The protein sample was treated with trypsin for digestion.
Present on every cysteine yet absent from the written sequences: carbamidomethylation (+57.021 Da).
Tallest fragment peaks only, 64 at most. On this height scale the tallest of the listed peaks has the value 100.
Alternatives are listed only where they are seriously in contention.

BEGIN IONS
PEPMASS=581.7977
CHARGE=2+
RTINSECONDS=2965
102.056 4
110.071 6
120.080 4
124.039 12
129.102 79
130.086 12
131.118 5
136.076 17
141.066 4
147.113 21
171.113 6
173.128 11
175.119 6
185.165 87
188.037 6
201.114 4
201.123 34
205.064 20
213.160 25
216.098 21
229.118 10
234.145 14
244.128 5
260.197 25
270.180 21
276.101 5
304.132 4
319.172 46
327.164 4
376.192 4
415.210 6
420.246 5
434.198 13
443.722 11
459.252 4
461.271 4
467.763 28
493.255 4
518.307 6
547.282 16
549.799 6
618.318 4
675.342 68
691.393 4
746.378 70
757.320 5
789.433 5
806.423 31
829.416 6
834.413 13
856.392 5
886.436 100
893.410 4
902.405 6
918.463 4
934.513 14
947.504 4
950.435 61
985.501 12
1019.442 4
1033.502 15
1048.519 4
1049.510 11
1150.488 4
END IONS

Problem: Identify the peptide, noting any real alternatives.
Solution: IVGM[Oxidation]AGALDGSR
Probability correct: 99%

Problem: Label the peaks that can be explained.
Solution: y1 (175.12) | a2 (185.17) | internal LD-CO (201.12) | internal GM[Oxidation] (205.06) | b2 (213.16) | internal LD (229.12) | b3 (270.18) | internal GM[Oxidation]A (276.10) | internal VGM[Oxidation] (304.13) | y3 (319.17) | y4 (434.20) | y5 (547.28) | precursor-CH4SO^2 (549.80) | y6 (618.32) | y7 (675.34) | y8 (746.38) | y9-CH4SO (829.42) | y10-CH4SO (886.44) | y9 (893.41) | y10 (950.44) | y11-CH4SO (985.50) | y11 (1049.51)

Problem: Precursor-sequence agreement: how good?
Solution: Using the theoretical m/z of 581.7979, one obtains an error of -0.3 ppm.

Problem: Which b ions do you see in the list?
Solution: b2 and b3.

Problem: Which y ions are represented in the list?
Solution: y1, y3, y4, y5, y6, y7, y8, y9, y10 and y11.